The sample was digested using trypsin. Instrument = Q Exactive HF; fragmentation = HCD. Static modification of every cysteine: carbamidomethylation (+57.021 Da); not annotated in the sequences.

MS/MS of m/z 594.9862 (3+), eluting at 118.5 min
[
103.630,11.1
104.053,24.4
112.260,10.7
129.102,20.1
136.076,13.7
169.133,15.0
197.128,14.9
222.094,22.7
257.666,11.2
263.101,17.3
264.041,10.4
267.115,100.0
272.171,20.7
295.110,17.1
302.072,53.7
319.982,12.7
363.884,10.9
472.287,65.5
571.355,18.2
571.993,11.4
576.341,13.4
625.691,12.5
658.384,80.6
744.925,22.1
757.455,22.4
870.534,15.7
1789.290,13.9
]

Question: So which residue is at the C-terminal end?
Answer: R, arginine.

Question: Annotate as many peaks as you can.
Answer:
272.171 → y2
472.287 → y4
571.355 → y5
658.384 → y6
757.455 → y7
870.534 → y8
744.925 → y13++
295.110 → b2
267.115 → a2
263.101 → int DF
104.053 → M immonium
136.076 → Y immonium

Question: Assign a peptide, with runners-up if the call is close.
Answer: {"MYDFLDKLVSVSLPR": "near certain"}